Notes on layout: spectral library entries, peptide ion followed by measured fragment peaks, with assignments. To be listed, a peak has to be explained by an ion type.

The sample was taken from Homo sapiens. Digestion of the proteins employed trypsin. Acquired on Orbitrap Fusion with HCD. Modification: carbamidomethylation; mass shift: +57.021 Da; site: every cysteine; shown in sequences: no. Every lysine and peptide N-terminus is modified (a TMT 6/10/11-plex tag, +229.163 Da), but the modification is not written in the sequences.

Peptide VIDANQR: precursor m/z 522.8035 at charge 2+
158.092 17 y1-NH3
175.119 69 y1
230.170 87 cleaved tag
243.108 6 internal NQ
286.150 12 y2-NH3
301.243 31 a1
329.239 40 b1
400.193 10 y3-NH3
417.221 6 y3
442.323 18 b2
471.228 5 y4-NH3
488.257 100 y4
557.349 88 b3
603.288 10 y5
628.384 29 b4
716.366 25 y6
742.425 21 b5
P(correct): 0.99

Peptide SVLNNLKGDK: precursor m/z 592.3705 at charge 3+
230.170 100 cleaved tag
317.202 17 b1
376.275 72 y1
416.270 18 b2
529.352 9 b3
548.325 20 y3
643.396 10 b4
757.439 11 b5
P(correct): 0.99

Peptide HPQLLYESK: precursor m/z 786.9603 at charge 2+
230.169 100 cleaved tag
367.228 43 b1
376.274 12 y1
452.286 4 internal PQLL
463.307 15 y2
592.345 15 b3
705.421 6 b4
755.413 18 y4
818.510 4 b5
868.493 10 y5
981.568 11 b6
1109.630 3 y7
1206.687 40 y8
P(correct): 0.99